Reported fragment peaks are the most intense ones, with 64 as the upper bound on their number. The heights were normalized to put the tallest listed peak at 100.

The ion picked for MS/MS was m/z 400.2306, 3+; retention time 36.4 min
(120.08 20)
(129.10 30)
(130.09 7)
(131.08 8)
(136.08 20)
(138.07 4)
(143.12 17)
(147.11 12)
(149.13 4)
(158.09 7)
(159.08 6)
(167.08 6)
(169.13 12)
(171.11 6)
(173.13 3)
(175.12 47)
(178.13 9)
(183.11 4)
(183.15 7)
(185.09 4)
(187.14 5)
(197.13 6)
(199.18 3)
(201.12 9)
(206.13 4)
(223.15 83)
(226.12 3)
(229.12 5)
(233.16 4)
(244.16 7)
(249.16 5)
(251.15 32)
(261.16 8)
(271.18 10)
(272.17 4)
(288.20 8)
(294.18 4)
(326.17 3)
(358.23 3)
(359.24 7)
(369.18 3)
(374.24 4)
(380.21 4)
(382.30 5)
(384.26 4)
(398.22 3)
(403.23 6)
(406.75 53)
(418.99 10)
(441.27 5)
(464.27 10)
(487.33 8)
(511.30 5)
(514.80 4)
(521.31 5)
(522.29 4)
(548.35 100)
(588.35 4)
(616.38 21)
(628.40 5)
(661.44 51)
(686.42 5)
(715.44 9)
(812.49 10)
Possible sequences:
1) GTLDPVEKALR, 0.99
Modified residues: none
Formula: C52H91N15O17
Theoretical neutral mass: 1197.6717 Da
Precursor error: -1.5 ppm
Explained intensity: 28%
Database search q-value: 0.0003
Source protein: Heat shock cognate 71 kDa protein (HSPA8, P11142)
Location: 312-322
Precursor neutral mass: 1197.670 Da
Residues whose order the peaks leave open: G1-T2
Interpreted peaks:
(120.08 20) = n/a
(129.10 30) = n/a
(130.09 7) = n/a
(131.08 8) = a2+
(136.08 20) = n/a
(138.07 4) = n/a
(143.12 17) = n/a
(147.11 12) = n/a
(149.13 4) = n/a
(158.09 7) = y1-NH3+
(159.08 6) = b2+
(167.08 6) = n/a
(169.13 12) = n/a
(171.11 6) = n/a
(173.13 3) = n/a
(175.12 47) = y1+
(178.13 9) = n/a
(183.11 4) = n/a
(183.15 7) = n/a
(185.09 4) = n/a
(187.14 5) = n/a
(197.13 6) = n/a
(199.18 3) = n/a
(201.12 9) = n/a
(206.13 4) = n/a
(223.15 83) = n/a
(226.12 3) = n/a
(229.12 5) = n/a
(233.16 4) = n/a
(244.16 7) = a3+
(249.16 5) = n/a
(251.15 32) = n/a
(261.16 8) = n/a
(271.18 10) = y2-NH3+
(272.17 4) = n/a
(288.20 8) = y2+
(294.18 4) = n/a
(326.17 3) = int(LDP)
(358.23 3) = y6++
(359.24 7) = y3+
(369.18 3) = b4-H2O+
(374.24 4) = n/a
(380.21 4) = n/a
(382.30 5) = n/a
(384.26 4) = n/a
(398.22 3) = n/a
(403.23 6) = n/a
(406.75 53) = y7++
(418.99 10) = n/a
(441.27 5) = n/a
(464.27 10) = y8++
(487.33 8) = y4+
(511.30 5) = n/a
(514.80 4) = n/a
(521.31 5) = n/a
(522.29 4) = n/a
(548.35 100) = n/a
(588.35 4) = n/a
(616.38 21) = y5+
(628.40 5) = n/a
(661.44 51) = n/a
(686.42 5) = n/a
(715.44 9) = y6+
(812.49 10) = y7+

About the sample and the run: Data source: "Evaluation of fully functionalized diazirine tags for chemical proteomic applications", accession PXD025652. Species of origin: Homo sapiens. Digestion of the proteins employed trypsin. For these measurements the instrument was Orbitrap Fusion Lumos and fragmentation was done by HCD.